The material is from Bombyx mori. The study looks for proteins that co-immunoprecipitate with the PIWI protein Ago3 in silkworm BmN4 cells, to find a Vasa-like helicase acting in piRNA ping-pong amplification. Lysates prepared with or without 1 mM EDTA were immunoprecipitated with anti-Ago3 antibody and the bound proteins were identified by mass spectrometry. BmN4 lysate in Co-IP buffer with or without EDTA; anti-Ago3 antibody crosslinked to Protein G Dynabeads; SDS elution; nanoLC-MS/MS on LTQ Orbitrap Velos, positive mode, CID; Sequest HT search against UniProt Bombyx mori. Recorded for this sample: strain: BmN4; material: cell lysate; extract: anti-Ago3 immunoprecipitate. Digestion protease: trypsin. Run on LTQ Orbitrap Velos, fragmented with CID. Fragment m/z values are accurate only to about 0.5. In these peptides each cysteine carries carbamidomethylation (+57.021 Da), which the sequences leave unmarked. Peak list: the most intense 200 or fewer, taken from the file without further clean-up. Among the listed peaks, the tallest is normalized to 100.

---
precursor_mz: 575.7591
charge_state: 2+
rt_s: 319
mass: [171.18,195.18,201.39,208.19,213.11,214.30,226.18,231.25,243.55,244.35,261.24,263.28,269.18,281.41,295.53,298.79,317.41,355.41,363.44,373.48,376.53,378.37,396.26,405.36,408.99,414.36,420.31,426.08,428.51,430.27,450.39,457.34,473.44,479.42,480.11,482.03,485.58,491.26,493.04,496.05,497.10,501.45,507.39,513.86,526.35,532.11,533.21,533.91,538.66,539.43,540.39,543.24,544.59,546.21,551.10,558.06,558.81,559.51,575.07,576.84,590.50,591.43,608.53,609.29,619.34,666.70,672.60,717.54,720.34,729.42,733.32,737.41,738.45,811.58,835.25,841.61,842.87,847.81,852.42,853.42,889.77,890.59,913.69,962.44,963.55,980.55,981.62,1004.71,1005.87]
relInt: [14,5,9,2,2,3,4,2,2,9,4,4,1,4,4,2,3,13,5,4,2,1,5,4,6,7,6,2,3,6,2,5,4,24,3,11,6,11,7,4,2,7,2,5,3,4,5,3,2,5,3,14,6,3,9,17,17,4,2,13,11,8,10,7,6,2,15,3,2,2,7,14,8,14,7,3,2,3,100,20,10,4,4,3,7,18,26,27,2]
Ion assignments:
  479.42 y4+
  608.53 y5+
  737.41 y6+
  852.42 y7+
  980.55 y8+
  171.18 b2+
  414.36 b4+
  543.24 b5+
  672.60 b6+
  729.42 b7+
  889.77 b8+
  1004.71 b9+
  244.35 y2-H2O+
  405.36 y3-NH3+
  963.55 y8-NH3+
  482.03 y8-H2O++
  281.41 b3-H2O+
  526.35 b5-NH3+
  738.45 y6+ 13C
  853.42 y7+ 13C
  890.59 b8+ 13C
  1005.87 b9+ 13C
Peptide: AVKDEEGCDK, probability 0.99
Chemical formula: C45H75N13O20S
Matched intensity: 48%